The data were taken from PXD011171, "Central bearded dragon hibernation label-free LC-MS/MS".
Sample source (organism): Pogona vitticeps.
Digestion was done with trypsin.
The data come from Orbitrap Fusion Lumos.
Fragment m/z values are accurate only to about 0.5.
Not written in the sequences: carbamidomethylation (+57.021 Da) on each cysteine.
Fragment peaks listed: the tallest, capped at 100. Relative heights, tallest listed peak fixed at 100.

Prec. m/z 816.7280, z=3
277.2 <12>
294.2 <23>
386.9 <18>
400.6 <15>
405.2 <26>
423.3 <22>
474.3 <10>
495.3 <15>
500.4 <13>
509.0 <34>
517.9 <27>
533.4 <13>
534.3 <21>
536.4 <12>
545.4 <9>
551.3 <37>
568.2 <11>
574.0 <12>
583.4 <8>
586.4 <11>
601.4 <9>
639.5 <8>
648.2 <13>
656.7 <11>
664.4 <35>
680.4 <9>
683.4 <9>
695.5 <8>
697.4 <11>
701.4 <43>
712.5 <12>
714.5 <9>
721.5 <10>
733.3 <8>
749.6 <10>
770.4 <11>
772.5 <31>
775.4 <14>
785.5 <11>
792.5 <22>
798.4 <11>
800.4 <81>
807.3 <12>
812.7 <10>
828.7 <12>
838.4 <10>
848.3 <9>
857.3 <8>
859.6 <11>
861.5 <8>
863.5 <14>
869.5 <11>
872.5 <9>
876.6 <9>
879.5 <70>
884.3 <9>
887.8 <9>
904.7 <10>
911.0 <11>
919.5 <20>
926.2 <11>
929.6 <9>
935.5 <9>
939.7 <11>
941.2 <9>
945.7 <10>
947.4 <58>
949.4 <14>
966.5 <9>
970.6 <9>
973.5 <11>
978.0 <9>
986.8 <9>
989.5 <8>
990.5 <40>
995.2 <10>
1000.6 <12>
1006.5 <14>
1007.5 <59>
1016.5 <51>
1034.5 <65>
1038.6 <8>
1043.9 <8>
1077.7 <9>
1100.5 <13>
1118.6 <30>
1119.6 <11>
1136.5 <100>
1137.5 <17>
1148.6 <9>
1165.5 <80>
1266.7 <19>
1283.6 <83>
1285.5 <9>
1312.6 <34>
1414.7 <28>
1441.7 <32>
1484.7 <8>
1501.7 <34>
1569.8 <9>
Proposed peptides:
1) AQRGSSNVFSMFEQSQIQEFK (99%)
PTMs: none
Error: +3.4 ppm
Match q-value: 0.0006
Protein: Myosin regulatory light chain 2, atrial isoform (MYL7, A0A6J0UJ33)
Residues: 15-35
Protein's organism: Pogona vitticeps
Measured neutral mass: 2447.162 Da
Order taken from the database: A1-S5, S6-N7, F20-K21
Fragment matches: y(2)-NH3 (277.2), y(2) (294.2), y(3) (423.3), b(9)++ (474.3), b(5) (500.4), b(10)-H2O++ (509.0), b(10)++ (517.9), y(4)-NH3 (534.3), y(4) (551.3), b(11)++ (583.4), y(5) (664.4), b(7) (701.4), b(13)-H2O++ (712.5), b(13)++ (721.5), a(8) (772.5), y(6)-NH3 (775.4), b(14)++ (785.5), y(6) (792.5), b(8) (800.4), y(7) (879.5), a(9) (919.5), b(9) (947.4), b(17)++ (949.4), y(8)-H2O (989.5), y(8)-NH3 (990.5), y(8) (1007.5), b(10)-H2O (1016.5), b(10) (1034.5), y(9)-H2O (1118.6), y(9) (1136.5), y(9) M+1 (1137.5), b(11) (1165.5), y(10)-NH3 (1266.7), y(10) (1283.6), b(12) (1312.6), y(11) (1414.7), b(13) (1441.7), y(12)-NH3 (1484.7), y(12) (1501.7), b(14) (1569.8)